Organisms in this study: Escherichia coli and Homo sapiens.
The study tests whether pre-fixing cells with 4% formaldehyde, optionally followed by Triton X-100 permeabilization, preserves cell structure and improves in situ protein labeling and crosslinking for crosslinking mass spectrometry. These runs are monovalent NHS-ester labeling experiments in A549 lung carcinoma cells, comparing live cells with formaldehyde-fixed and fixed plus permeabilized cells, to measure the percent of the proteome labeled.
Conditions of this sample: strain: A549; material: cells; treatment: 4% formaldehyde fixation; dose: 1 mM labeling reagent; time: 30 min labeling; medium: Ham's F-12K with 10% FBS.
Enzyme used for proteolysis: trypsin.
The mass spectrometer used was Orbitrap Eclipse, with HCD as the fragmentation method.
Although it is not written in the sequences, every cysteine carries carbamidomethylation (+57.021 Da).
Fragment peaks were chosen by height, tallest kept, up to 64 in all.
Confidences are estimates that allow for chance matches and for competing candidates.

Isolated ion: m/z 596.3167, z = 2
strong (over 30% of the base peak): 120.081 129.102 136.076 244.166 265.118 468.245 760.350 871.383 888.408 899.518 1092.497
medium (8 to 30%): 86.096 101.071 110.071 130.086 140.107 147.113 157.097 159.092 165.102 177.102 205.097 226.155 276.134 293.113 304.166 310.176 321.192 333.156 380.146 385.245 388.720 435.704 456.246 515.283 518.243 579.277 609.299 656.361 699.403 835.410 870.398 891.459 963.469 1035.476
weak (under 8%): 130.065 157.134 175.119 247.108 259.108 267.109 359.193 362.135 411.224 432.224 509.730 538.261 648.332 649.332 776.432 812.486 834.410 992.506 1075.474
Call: YESLK[+56.0262]GVDPK
Match confidence: 0.90
Mods: propionylation on K5
Theoretical neutral mass: 1190.6183 Da
Error: +0.5 ppm
Backbone bonds with an ion: 7 of 9
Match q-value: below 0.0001
Taxon: Homo sapiens
Order not shown by the fragments: Y1-E2, G6-V7
Ions assigned:
86.096: imm(L/I)
129.102: y1-18
130.086: y1-17
136.076: imm(Y)
147.113: y1
226.155: y2-18
244.166: y2
265.118: a2
293.113: b2
359.193: y3
362.135: b3-18
380.146: b3
385.245: int. SLK[+56.0262]
456.246: int. K[+56.0262]GVD
515.283: y5
699.403: y6
812.486: y7
899.518: y8